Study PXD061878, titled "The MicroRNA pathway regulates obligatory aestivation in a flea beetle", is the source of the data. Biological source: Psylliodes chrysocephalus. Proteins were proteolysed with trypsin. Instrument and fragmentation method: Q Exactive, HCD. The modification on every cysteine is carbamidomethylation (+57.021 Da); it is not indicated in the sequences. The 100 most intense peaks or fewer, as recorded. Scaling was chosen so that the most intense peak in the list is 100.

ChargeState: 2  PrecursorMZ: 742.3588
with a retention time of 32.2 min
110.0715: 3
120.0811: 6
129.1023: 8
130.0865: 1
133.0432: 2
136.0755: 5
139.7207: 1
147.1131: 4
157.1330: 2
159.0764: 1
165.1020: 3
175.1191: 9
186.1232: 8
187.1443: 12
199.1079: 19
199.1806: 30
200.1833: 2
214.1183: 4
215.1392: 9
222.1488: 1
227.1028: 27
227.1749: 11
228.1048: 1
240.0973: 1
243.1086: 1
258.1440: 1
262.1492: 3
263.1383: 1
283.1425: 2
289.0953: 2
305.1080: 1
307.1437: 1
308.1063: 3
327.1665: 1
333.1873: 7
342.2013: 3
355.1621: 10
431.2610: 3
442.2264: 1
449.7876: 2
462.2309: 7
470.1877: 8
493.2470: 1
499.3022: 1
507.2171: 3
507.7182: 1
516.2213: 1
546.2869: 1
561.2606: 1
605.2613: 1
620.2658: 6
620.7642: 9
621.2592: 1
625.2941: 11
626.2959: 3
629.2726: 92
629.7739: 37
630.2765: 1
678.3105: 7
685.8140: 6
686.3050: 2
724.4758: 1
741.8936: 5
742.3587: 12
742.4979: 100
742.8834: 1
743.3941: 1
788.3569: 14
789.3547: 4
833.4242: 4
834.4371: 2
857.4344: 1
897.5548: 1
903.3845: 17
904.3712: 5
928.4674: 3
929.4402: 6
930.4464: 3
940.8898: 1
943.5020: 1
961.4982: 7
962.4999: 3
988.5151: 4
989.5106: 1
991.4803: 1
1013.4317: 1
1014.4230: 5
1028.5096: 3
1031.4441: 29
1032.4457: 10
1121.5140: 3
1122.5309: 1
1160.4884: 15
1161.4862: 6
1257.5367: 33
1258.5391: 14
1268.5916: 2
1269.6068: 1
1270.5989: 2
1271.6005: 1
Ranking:
* ILPEQDYYEASR (high, 99%)
Mods: none
Elemental formula: C66H98N16O23
Calculated mass: 1482.6991 Da
Precursor mass error: +2.7 ppm
Cleavages seen: 11 of 11
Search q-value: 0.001
Species: Psylliodes chrysocephalus
Neutral mass: 1482.703 Da
Assigned peaks: 136.0755 immonium Y, 159.0764 AS internal, 175.1191 y1, 199.1079 PE-CO internal, 199.1806 a2, 200.1833 a2 M+1, 227.1028 PE internal, 227.1749 b2, 228.1048 PE internal M+1, 262.1492 y2, 333.1873 y3, 355.1621 PEQ internal, 462.2309 y4, 470.1877 PEQD internal, 507.2171 y8-H2O++, 507.7182 y8-H2O++ M+1, 516.2213 y8++, 620.2658 y10-H2O++, 620.7642 y10-NH3++, 625.2941 y5, 626.2959 y5 M+1, 629.2726 y10++, 629.7739 y10++ M+1, 630.2765 y10++ M+2, 685.8140 y11++, 742.3587 parent++, 788.3569 y6, 789.3547 y6 M+1, 903.3845 y7, 1013.4317 y8-H2O, 1014.4230 y8-NH3, 1031.4441 y8, 1032.4457 y8 M+1, 1160.4884 y9, 1161.4862 y9 M+1, 1257.5367 y10, 1258.5391 y10 M+1